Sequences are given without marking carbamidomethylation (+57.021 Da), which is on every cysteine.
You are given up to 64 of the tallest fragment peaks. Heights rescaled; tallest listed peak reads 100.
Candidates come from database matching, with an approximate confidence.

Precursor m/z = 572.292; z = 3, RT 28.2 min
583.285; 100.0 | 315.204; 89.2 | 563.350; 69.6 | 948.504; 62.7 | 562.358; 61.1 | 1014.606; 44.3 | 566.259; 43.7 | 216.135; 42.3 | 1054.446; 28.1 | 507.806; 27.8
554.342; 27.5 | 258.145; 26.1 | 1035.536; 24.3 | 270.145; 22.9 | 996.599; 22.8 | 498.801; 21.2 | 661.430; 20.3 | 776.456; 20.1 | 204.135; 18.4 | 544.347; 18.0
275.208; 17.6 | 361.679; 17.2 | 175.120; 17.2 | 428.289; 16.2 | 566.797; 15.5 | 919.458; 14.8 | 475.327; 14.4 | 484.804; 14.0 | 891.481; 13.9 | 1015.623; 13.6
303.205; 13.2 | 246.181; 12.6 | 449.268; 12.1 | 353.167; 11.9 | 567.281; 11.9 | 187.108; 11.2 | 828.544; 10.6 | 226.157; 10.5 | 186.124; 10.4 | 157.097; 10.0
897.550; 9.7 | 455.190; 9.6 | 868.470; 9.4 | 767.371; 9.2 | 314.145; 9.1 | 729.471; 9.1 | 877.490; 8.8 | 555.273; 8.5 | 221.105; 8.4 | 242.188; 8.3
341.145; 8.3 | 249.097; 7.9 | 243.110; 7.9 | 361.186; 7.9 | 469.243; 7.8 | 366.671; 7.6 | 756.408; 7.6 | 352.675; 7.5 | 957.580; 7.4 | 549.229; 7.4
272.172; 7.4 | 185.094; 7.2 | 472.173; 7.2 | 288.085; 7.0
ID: KPENNPSGDDVSSLKK, probability 99%
Molecular formula: C71H119N21O28; Calculated monoisotopic mass: 1713.8533 Da; Explained intensity: 39%; Bonds covered: 11 of 15; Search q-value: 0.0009; Source protein: Transferrin (692564, O97158); Location: 525-540; Stretches of unproven order: K1-P2, E3-N4, S13-L14
Assignments:
226.16 → b2
275.21 → y2
288.09 → int. GDD
341.15 → int. PEN
455.19 → int. PENN
469.24 → b4
475.33 → y4
544.35 → y5-H2O
562.36 → y5
566.26 → b5-NH3
566.80 → y11++
583.29 → b5
661.43 → y6
767.37 → b7
776.46 → y7
891.48 → y8
948.50 → y9
1035.54 → y10
1054.45 → b10

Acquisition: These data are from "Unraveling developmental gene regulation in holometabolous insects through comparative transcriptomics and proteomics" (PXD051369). organism=Bombyx mori. Sample details: material: whole animal; time: pupa, day 3 post-pupation; stage: pupa. Proteolysis: trypsin. The mass spectrometer used was Orbitrap Exploris 480, with HCD as the fragmentation method.